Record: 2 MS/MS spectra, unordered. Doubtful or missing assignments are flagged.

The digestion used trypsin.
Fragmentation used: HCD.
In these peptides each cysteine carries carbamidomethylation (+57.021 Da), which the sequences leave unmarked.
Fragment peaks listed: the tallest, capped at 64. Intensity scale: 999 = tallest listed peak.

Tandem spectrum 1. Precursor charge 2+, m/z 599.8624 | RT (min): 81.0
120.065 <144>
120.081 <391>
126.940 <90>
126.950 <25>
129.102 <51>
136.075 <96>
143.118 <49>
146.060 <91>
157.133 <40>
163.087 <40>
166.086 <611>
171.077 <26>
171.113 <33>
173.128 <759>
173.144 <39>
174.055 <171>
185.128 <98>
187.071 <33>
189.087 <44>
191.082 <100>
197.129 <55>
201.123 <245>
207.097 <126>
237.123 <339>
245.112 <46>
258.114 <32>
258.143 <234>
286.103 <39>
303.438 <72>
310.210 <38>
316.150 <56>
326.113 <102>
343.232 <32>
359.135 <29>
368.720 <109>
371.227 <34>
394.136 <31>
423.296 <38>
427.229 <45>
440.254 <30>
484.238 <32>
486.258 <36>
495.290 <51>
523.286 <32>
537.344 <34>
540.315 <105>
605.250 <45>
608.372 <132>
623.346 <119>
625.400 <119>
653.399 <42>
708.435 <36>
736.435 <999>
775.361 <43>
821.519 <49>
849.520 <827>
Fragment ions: y1 +F 166.086, y2 +A 237.123, b3 +LPV 310.210, b4 +L 423.296, b6 +GG 537.344, b7 +A 608.372, b8 +Q 736.435, b9 +I 849.520, a8 708.435, a9 821.519, int. LG-28 143.118, int. IA-28 157.133, int. LG 171.113, int. IA 185.128, int. PV 197.129, int. PVLGGA 495.290, imm F 120.081
Proposed sequence: LPVLGGAQIIAF [0.50]; IPVLGGAQIIAF [0.50]
The sequence fits with Ile and with Leu.

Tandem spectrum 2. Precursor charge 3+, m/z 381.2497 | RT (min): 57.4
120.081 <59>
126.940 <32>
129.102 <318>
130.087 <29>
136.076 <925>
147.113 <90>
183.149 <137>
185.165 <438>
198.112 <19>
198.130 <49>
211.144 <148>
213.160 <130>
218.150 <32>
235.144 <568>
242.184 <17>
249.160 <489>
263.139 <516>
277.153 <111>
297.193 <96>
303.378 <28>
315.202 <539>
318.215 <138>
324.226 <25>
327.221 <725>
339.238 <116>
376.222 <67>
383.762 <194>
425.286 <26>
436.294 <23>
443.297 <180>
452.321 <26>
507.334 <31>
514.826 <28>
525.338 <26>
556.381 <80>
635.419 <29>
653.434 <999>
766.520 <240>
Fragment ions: y1 +K 147.113, y2 +A 218.150, y3 +P 315.202, y4 +K 443.297, y5 +I 556.381, y6 +P 653.434, y6^2 327.221, y7 +L 766.520, y7^2 383.762, y9^2 +YV 514.826, b2 +LY 277.153, b3 +V 376.222, y1-18 129.102, y1-17 130.087, y3-18 297.193, y4-18 425.286, a2 249.160, int. LP-28 183.149, int. VL-28 185.165, int. LP 211.144, int. VL 213.160, int. YV-28 235.144, int. IK 242.184, int. YV 263.139, int. LPI 324.226, int. PIK 339.238, int. PIKP 436.294, int. LPIK 452.321, imm Y 136.076
Proposed sequence: LYVLPIKPAK [0.70]; LYVLPLKPAK [0.25]
The sequence fits with Ile and with Leu.